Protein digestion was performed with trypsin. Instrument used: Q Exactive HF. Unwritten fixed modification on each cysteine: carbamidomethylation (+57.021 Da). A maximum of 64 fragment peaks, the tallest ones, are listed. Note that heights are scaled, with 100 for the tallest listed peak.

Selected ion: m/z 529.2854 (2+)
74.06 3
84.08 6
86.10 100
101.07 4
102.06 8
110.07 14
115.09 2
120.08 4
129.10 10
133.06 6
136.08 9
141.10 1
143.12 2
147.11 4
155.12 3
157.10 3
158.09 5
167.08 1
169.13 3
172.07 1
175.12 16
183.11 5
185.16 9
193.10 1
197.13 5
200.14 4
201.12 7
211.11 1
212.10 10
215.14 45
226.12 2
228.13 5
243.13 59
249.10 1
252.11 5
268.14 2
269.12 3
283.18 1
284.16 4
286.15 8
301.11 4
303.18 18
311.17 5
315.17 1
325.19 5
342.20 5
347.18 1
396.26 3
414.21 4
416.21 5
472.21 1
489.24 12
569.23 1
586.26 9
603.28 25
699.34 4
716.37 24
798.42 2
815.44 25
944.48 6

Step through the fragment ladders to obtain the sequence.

The precursor ion at m/z 529.2854 carries charge 2+, so its neutral mass is 1056.556 Da.

The y series is read from the C-terminus and starts from water plus a proton (19.018):
y1 175.12: +156.10 = R
y2 303.18: +128.06 = Q
y 489.24: +186.06 = possibly W, or A + D, or E + G (order not shown)
y 603.28: +114.04 = N
y 716.37: +113.09 = L/I
y 815.44: +99.07 = V
y 944.48: +129.04 = E
Subtracting the last y ion from MH+: 113.08 = L/I

The b-ion series, read from the N-terminus, with a start of 1.007 (one proton):
b2 243.13: +242.12 = possibly E + L/I, or K + N (order not shown)
b3 342.20: +99.07 = V

Reading, N- to C-terminus: LEVLN{186.06}QR (unresolved stretches are given as masses). L = Leu or Ile.

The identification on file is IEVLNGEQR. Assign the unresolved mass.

GE accounts for the 186.06 gap (calc. 186.064).
Peptide mass: 1056.556 Da (calculated).

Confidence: almost certain
Ion assignments: 86.10 = imm. L/I; 243.13 = b2; 215.14 = a2; 603.28 = y5; 815.44 = y7; 716.37 = y6; 303.18 = y2; 175.12 = y1; 489.24 = y4; 586.26 = y5-NH3; 286.15 = y2-NH3; 102.06 = imm. E; 944.48 = y8; 158.09 = y1-NH3; 228.13 = int LN; 342.20 = b3; 200.14 = int LN-CO; 699.34 = y6-NH3; 414.21 = y3-H2O; 101.07 = imm. Q; 301.11 = int NGE; 798.42 = y7-NH3; 472.21 = y4-NH3; 172.07 = int NG